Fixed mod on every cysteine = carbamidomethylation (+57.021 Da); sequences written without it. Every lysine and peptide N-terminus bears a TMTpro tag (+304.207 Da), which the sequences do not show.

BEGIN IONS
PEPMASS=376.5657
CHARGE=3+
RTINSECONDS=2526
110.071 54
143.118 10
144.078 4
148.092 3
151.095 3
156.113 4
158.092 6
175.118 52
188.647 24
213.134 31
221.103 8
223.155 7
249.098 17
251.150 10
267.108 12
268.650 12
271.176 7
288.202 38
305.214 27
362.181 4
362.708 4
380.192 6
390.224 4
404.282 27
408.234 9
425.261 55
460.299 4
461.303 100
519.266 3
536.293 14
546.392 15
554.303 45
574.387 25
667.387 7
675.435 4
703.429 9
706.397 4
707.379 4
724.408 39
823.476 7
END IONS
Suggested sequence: VGLEHLR
Estimated confidence: 99%
Elemental formula: C44[13C]7H87N13[15N]2O13
Error: -2.7 ppm
Matched intensity: 90%
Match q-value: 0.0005
Species: Homo sapiens
Neutral mass: 1126.675 Da
Stretches of unproven order: none
Annotation: 110.071 imm. H, 158.092 y1-NH3+, 175.118 y1+, 213.134 y3++, 223.155 internal HL-CO, 249.098 internal EH-H2O, 251.150 internal HL, 267.108 internal EH, 268.650 y4-H2O++, 271.176 y2-NH3+, 288.202 y2+, 305.214 intact tag, 362.181 internal LEH-H2O, 362.708 y6++, 380.192 internal LEH, 404.282 b1+, 408.234 y3-NH3+, 425.261 y3+, 461.303 b2+, 536.293 y4-H2O+, 546.392 a3+, 554.303 y4+, 574.387 b3+, 667.387 y5+, 675.435 a4+, 703.429 b4+, 706.397 y6-H2O+, 707.379 y6-NH3+, 724.408 y6+

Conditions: Taxon: Homo sapiens. Proteolytic enzyme: trypsin. The instrument was Orbitrap Exploris 480, and the fragmentation method was HCD.